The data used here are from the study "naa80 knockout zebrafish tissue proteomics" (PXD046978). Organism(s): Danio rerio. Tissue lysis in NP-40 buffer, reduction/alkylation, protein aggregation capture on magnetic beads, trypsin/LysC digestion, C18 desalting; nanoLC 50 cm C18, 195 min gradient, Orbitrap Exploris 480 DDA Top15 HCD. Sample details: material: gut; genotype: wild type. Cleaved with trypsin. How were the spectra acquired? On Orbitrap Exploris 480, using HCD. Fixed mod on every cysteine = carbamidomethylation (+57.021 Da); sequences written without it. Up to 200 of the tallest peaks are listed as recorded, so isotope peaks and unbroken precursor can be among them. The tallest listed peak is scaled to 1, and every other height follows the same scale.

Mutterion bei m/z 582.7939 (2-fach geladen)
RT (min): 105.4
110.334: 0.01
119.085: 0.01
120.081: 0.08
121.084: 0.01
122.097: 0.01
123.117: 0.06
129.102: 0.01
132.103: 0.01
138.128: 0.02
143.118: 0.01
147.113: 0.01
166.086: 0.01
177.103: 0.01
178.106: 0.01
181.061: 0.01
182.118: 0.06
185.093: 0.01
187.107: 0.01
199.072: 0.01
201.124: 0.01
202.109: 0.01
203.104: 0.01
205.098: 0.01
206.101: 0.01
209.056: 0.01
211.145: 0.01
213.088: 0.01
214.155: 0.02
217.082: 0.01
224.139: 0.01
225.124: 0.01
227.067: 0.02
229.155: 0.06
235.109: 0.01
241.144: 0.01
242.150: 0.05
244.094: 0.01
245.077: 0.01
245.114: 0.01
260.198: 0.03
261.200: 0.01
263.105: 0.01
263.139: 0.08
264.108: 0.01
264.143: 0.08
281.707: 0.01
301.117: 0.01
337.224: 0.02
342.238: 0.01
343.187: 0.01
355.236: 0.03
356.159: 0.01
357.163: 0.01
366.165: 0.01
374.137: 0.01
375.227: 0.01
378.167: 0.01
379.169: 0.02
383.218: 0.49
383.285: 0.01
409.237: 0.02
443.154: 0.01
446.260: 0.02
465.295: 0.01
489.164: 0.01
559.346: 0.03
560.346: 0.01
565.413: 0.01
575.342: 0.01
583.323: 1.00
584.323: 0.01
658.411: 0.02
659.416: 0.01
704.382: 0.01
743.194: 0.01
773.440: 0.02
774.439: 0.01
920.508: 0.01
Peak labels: y1 +K (147.113), y2 +I (260.198), y3 +D (375.227), y4 +A (446.260), y5 +I (559.346), y6 +V (658.411), y7 +D (773.440), y8 +F (920.508), b2 +ED (245.077), y1-18 (129.102), b2-18 (227.067), b3-18 (374.137), b4-18 (489.164), a2 (217.082), imm F (120.081), imm F iso1 (121.084), y2 iso1 (261.200), y5 iso1 (560.346), y6 iso1 (659.416), y7 iso1 (774.439)
Matches:
#1 EDFDVIADIK (confident)
Modifications: none | Backbone bonds with an ion: 8 of 9 | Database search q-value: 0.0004 | From protein: Annexin (anxa13, Q6PHG3) | Protein positions: 12-21 | Order not shown by the fragments: E1-D2